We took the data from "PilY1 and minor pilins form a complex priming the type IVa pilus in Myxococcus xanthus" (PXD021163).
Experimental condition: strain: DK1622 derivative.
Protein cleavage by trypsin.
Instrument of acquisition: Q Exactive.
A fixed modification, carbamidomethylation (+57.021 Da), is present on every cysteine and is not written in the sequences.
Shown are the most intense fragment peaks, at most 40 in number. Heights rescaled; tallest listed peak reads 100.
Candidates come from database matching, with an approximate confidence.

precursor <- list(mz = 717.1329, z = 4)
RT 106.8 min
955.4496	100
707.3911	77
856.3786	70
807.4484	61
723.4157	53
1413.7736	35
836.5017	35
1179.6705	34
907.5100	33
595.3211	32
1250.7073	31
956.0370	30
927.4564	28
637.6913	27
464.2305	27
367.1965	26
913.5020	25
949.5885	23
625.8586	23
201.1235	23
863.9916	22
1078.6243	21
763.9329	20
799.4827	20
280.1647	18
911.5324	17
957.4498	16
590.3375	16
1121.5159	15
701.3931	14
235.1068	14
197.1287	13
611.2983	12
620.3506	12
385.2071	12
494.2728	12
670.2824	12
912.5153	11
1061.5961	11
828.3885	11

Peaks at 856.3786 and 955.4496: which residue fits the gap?
The step is 99.0710; valine (V) has residue mass 99.0684 and matches it.

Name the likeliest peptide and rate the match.
VSVMGHGMGVPSISIYATELIKTYGVR (99%)

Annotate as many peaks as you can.
955.4496 b10; 707.3911 y12^2; 856.3786 b9; 807.4484 y14^2; 723.4157 y6; 1413.7736 y12; 836.5017 y7; 1179.6705 y10; 907.5100 y16^2; 595.3211 y5; 1250.7073 y11; 956.0370 y17^2; 927.4564 a10; 637.6913 y17^3; 949.5885 y8; 625.8586 y11^2; 201.1235 internal-SI; 863.9916 y15^2; 1078.6243 y9; 763.9329 y13^2; 590.3375 y10^2; 1121.5159 b12-H2O; 235.1068 internal-YA; 197.1287 internal-VP; 611.2983 b6; 385.2071 internal-PSIS; 494.2728 y4; 1061.5961 y9-NH3; 828.3885 a9

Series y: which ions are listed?
y4, y5, y6, y7, y8, y9, y10, y11, y12, y13, y14, y15, y16 and y17.

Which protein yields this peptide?
Purine nucleoside phosphorylase DeoD-type (deoD, Q1D9Z7), residues 58 to 84.